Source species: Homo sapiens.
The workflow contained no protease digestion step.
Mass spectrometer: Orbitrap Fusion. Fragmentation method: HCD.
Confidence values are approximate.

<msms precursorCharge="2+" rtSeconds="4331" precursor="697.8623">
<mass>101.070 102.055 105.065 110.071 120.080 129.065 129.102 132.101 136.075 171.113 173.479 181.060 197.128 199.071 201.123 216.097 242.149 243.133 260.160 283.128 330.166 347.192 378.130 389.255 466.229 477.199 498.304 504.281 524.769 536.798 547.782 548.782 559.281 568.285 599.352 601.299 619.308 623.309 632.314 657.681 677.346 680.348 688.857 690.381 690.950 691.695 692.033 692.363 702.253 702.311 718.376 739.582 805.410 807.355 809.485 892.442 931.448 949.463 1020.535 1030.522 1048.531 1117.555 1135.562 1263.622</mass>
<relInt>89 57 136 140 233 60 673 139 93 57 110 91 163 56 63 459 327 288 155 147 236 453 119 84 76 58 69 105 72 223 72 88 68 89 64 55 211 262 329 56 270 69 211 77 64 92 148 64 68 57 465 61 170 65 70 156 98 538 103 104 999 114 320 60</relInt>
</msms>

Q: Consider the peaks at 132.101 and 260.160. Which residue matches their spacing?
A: That is a gap of 128.059, so it matches glutamine (Q) (residue mass 128.059).

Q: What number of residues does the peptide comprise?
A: 13 residues.

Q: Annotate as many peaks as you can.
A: 132.10 is y1+, 260.16 is y2+, 347.19 is y3+, 677.35 is y7+, 389.26 is b3+, 504.28 is b4+, 619.31 is b5+, 718.38 is b6+, 805.41 is b7+, 892.44 is b8+, 949.46 is b9+, 1048.53 is b10+, 524.77 is b10++, 1135.56 is b11+, 568.29 is b11++, 1263.62 is b12+, 632.31 is b12++, 242.15 is y2-H2O+, 243.13 is y2-NH3+, 330.17 is y3-NH3+, 601.30 is b5-H2O+, 931.45 is b9-H2O+, 466.23 is b9-H2O++, 1030.52 is b10-H2O+, 1117.56 is b11-H2O+, 559.28 is b11-H2O++, 623.31 is b12-H2O++, 690.38 is a6+, 1020.54 is a10+, 688.86 is p-H2O++, 216.10 is SQ internal, 378.13 is FDD internal, 477.20 is FDDV internal, 101.07 is imm(Q), 120.08 is imm(F)

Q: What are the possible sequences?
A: KIFDDVSSGVSQL
Certainty: 0.99